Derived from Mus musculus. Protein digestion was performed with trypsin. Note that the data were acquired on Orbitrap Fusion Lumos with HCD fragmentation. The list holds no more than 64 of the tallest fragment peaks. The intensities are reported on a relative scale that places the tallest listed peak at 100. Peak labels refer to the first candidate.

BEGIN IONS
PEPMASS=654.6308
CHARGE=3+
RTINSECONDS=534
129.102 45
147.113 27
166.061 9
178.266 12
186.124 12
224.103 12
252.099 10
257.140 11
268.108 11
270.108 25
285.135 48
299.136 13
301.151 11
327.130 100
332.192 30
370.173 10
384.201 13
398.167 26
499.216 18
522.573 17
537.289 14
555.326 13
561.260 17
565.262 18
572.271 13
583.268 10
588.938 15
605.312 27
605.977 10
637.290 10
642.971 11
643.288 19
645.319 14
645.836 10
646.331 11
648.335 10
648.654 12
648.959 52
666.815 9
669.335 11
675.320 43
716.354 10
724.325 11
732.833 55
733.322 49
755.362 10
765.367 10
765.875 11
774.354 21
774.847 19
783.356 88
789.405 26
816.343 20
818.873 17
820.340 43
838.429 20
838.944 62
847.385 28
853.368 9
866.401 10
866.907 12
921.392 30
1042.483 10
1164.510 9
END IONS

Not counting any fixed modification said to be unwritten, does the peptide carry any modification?
Yes, the peptide has cyclisation to pyroglutamate on the N-terminus.

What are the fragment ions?
147.113 is y1 +K | 332.192 is y3 +GQ | 561.260 is y5 +ND | 733.322 is y7 +GD | 820.340 is y8 +S | 921.392 is y9 +T | 1164.510 is y11 +DK | 675.320 is y13^2 +GK | 270.108 is b3 +(-17.03)-QSA | 327.130 is b4 +G | 398.167 is b5 +A | 499.216 is b6 +T | 129.102 is y1-18 | 666.815 is y13-17^2 | 774.354 is y15-17^2 | 252.099 is b3-18 | 299.136 is a4 | 370.173 is a5 | 648.959 is prec-17^3 | 301.151 is internal GKD

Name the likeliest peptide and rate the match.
{"(-17.03)-QSAGATNGKDKTSGDNDGQK": 0.99}